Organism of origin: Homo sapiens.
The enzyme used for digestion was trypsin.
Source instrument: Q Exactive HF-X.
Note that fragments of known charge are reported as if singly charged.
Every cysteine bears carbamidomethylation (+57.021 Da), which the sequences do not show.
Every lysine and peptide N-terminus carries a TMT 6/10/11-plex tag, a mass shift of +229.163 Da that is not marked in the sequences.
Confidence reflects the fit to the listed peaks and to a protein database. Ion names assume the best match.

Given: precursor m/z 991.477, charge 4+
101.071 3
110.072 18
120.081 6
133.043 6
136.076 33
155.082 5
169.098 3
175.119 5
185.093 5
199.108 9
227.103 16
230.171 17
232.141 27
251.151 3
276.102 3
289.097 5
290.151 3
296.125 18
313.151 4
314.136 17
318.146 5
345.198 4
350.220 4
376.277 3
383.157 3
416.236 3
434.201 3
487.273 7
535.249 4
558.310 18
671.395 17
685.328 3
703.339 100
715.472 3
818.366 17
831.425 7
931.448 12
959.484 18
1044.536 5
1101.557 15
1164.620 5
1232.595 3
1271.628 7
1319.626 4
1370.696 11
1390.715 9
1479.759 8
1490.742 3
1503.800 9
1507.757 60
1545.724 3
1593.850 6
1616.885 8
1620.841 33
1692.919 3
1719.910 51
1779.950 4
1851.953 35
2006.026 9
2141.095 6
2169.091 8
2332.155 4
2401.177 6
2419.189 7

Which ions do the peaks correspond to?
m/z 703.339: y7
m/z 1507.757: b13
m/z 1719.910: b15
m/z 136.076: imm(Y)
m/z 1620.841: b14
m/z 232.141: y2
m/z 296.125: int. SPE-H2O
m/z 110.072: imm(H)
m/z 959.484: b7
m/z 558.310: b4
m/z 671.395: b5
m/z 230.171: tag ion
m/z 818.366: y8
m/z 314.136: int. SPE
m/z 227.103: int. PE
m/z 1101.557: y11
m/z 931.448: y9
m/z 1370.696: b12
m/z 199.108: int. PE-CO
m/z 1479.759: a13
m/z 831.425: b6
m/z 1271.628: b11
m/z 487.273: b3
m/z 133.043: imm(C(cam))
m/z 2401.177: b21-NH3
m/z 175.119: y1
m/z 185.093: int. PS
m/z 289.097: int. CQ
m/z 318.146: int. PGY
m/z 1044.536: y10
m/z 155.082: int. PG
m/z 535.249: y5
m/z 345.198: b1
m/z 313.151: int. QPS
m/z 1319.626: y13
m/z 350.220: int. VHI
m/z 276.102: int. SMG
m/z 169.098: int. PA
m/z 1490.742: b13-NH3
m/z 685.328: y7-H2O
m/z 434.201: y4
m/z 1545.724: y15
m/z 101.071: imm(Q)
m/z 1232.595: y12
m/z 251.151: int. HI
m/z 416.236: b2

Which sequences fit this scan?
DAAAICQPSAGVHIVMPGYYSPESMGLLDPATSDGR
How sure: very strong

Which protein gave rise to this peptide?
Glycerol-3-phosphate dehydrogenase, mitochondrial (GPD2, P43304), residues 304 to 339.

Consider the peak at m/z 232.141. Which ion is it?
You are looking at y2 at m/z 232.141, which corresponds to the last 2 residues (GR), charge 1+.

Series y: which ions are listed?
y1, y2, y4, y5, y7, y8, y9, y10, y11, y12, y13 and y15.

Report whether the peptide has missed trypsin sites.
No missed sites.